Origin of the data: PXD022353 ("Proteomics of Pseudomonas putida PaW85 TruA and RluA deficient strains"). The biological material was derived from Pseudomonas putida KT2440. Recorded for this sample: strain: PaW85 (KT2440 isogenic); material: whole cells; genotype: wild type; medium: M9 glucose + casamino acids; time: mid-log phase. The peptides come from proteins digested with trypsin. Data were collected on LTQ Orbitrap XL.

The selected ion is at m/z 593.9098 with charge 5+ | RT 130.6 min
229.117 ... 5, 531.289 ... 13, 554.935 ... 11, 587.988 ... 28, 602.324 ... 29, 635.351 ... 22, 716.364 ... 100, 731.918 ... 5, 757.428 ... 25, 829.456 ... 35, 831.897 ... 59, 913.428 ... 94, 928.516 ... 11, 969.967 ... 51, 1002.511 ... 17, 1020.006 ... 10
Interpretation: GKHKPEYTPHVDTGDYIVVINAEQVR
Probability: 90%
Mods: none | Mass error: +1.1 ppm | Share of listed intensity explained: 78% | Cleavages seen: 8 of 25 | Taxon: Pseudomonas putida | Observed mass: 2964.513 Da | Order not shown by the fragments: G1-D15, E23-R26
Identified fragments: 716.364 [y6] | 913.428 [b16++] | 831.897 [b15++] | 969.967 [b17++] | 829.456 [y7] | 602.324 [y5] | 531.289 [y4] | 928.516 [y8] | 554.935 [b15+++]